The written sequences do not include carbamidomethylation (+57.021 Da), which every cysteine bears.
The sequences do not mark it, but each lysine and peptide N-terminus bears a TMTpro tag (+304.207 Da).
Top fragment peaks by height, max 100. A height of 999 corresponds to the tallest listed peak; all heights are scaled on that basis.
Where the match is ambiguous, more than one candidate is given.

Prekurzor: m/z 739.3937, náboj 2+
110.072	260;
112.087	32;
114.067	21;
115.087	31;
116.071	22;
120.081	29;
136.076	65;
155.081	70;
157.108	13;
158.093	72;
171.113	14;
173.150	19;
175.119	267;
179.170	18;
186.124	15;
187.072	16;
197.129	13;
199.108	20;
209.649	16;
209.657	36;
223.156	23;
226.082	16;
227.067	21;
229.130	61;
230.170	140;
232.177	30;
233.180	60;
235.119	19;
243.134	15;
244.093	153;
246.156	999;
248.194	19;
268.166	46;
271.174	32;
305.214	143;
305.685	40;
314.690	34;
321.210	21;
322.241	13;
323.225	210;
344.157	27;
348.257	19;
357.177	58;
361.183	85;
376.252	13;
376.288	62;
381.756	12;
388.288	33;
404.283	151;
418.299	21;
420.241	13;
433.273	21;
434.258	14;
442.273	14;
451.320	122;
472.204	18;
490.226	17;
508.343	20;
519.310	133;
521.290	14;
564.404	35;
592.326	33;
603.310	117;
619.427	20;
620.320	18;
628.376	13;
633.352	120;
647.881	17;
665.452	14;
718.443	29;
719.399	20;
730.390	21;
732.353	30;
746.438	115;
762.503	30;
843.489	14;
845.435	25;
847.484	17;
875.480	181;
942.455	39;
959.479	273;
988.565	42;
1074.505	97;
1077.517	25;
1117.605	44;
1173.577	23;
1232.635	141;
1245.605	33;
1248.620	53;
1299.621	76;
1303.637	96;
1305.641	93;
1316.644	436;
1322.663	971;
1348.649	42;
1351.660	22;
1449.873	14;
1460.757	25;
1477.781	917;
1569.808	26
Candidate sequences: {"VDNIEIEDAR": "99%"}
Precursor mass error: -1.1 ppm
Explained intensity: 52%
Bonds covered: 9 of 9
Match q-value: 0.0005
Peak identities: 112.087 Imm-R-NH3; 157.108 y1-H2O; 158.093 y1-NH3; 175.119 y1; 229.130 y2-NH3; 246.156 y2; 305.214 whole tag; 344.157 y3-NH3; 357.177 int(NIE); 361.183 y3; 376.288 a1; 404.283 b1; 472.204 int(DNIE); 490.226 y4; 519.310 b2; 603.310 y5; 633.352 b3; 718.443 a4; 730.390 prec-H2O^2+; 732.353 y6; 746.438 b4; 845.435 y7; 847.484 a5; 875.480 b5; 942.455 y8-NH3; 959.479 y8; 988.565 b6; 1074.505 y9; 1117.605 b7; 1232.635 b8; 1477.781 prec

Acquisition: The sample under study is from Python bivittatus. Sample details: material: heart ventricle tissue; mixed: pooled feeding timepoints (TMT multiplex). Proteins were digested with trypsin. What were the spectra measured on? Q Exactive HF-X. Fragments with a clear isotope pattern were recalculated as singly charged ions.